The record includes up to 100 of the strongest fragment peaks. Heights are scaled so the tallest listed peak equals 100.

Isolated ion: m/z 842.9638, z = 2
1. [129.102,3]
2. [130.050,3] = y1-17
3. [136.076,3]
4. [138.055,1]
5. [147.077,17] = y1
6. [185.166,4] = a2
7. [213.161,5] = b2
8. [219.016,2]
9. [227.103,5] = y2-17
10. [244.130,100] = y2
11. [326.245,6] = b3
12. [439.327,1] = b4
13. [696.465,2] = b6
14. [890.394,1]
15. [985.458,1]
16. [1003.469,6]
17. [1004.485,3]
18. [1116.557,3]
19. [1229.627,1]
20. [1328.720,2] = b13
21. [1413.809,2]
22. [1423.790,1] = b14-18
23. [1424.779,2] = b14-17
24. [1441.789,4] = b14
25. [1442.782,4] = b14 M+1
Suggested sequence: VILLKEGTDSSQGIPQ
Est. probability: 90%
Other contenders: none close
Modifications: none
Elemental formula: C73H125N19O26
Precursor error: +5.2 ppm
Explained intensity: 86%
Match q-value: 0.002
From protein: T-complex protein 1 subunit eta (CCT7, Q99832)

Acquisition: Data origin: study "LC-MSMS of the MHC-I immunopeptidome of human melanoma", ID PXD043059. The sample was taken from Homo sapiens. Recorded for this sample: extract: MHC class I immunoprecipitated peptides. Data were acquired on peptides that had not been treated with a protease. Tandem mass spectra were obtained on orbitrap.